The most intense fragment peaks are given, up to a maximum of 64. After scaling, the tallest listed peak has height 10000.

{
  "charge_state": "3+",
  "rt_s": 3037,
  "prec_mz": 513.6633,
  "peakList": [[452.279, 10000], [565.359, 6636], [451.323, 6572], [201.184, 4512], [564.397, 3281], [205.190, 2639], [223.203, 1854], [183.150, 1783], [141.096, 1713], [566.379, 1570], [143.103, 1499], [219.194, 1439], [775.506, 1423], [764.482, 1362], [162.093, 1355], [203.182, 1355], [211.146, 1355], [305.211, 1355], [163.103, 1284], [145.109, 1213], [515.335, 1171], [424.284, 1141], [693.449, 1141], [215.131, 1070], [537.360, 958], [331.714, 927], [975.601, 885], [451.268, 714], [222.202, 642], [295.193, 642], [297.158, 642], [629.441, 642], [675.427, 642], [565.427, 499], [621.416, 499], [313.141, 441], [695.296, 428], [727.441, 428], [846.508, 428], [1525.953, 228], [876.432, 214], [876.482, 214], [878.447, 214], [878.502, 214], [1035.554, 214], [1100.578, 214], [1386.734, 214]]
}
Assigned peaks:
* 451.323 = y1 +K[iTRAQ8plex]
* 564.397 = y2 +L
* 693.449 = y3 +E
* 764.482 = y4 +A
* 452.279 = b1 +[iTRAQ8plex]-F
* 565.359 = b2 +I
* 775.506 = b4 +PL
* 975.601 = b6 +AE
* 675.427 = y3-18
* 424.284 = a1
* 537.360 = a2
* 183.150 = IP-28 internal
* 211.146 = IP internal
* 305.211 = cleaved tag
Proposed sequence: [iTRAQ8plex]-FIPLAELK[iTRAQ8plex] - 0.99
Chemical formula: C60[13C]14H123N15[15N]2O17 | Theoretical neutral mass: 1537.9693 Da | Error: -0.8 ppm | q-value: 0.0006 | Organism: Homo sapiens | Precursor neutral mass: 1537.968 Da | Stretches of unproven order: P3-L4

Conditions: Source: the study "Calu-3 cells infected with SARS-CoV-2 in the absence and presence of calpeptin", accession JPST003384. The specimen is from Homo sapiens. Proteolysis: trypsin. The instrument was TripleTOF 5600.